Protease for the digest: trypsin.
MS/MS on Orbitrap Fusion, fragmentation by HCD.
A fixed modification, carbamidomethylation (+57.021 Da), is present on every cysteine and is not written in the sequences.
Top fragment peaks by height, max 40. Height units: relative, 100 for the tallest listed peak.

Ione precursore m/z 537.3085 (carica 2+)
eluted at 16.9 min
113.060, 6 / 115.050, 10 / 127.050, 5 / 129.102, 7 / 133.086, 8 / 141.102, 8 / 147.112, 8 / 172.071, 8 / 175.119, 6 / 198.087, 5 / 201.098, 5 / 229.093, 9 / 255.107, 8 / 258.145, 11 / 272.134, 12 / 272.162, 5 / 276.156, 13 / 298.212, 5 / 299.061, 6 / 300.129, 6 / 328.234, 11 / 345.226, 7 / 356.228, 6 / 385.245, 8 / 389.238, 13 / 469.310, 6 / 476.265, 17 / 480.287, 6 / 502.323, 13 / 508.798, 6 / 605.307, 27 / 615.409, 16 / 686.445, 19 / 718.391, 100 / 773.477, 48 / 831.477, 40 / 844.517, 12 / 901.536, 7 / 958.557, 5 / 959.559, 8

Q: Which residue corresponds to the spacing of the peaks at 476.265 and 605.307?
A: The two peaks differ by 129.042; this matches glutamate (E), residue mass 129.043.

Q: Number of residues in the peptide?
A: It contains 8 residues.

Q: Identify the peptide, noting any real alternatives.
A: K(+114.04)LLEMGLR 99%

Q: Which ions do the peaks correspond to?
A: y6+ = 718.391 | y7+ = 831.477 | y5+ = 605.307 | y4+ = 476.265 | a2+ = 328.234 | y3+ = 345.226 | b2+ = 356.228 | b3+ = 469.310 | y1+ = 175.119

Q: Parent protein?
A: Nicotinate phosphoribosyltransferase (Naprt, Q8CC86), residues 164 to 171.

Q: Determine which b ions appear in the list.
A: b2 and b3.

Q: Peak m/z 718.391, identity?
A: For m/z 718.391, the assignment is y6+: the last 6 residues (LEMGLR), charge 1+.

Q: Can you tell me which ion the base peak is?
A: The peak at m/z 718.391 comes from y6+, that is, the last 6 residues (LEMGLR), charge 1+.